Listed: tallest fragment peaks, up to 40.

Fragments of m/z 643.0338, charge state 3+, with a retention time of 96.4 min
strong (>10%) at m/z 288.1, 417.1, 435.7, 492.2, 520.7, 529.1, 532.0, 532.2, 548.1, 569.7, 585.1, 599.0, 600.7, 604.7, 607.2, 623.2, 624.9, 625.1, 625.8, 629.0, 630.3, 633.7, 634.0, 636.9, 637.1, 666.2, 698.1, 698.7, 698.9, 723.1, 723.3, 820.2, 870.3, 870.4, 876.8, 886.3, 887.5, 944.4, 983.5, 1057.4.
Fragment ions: y2 at 288.1 | y3 at 417.1 | b6^2 at 492.2 | b7^2 at 520.7 | y8^2 at 529.1 | y4 at 532.0 | precursor-18^3 at 637.1 | b3 at 666.2 | b9^2 at 698.1 | b4 at 723.3 | b11^2 at 820.2 | b5 at 870.4 | b12^2 at 876.8 | y6 at 887.5 | y7 at 944.4 | b6 at 983.5 | y8 at 1057.4
Candidates, best first:
1. [TMTpro]-TLFGFLGK[Glutaryl]IDELR (prob. 85%)
Mods: a TMTpro tag on the N-terminus and glutarylation on K8
Calculated monoisotopic mass: 1926.0787 Da
Precursor mass error: +0.4 ppm
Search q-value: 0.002
Protein match: Serine/arginine-rich splicing factor 11 (SRSF11, Q05519)
Position in protein: 51-63
Taxon: Homo sapiens

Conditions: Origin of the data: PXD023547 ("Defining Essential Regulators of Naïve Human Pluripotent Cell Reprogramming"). Species sampled: Homo sapiens. Sample conditions: material: pluripotent stem cell chromatin; extract: anti-PCGF3+5 chromatin immunoprecipitation (RIME). The protease used was trypsin. Fragmentation by CID; spectra measured on Orbitrap Fusion Lumos. Fragment masses are of low resolution, good to about 0.5 m/z.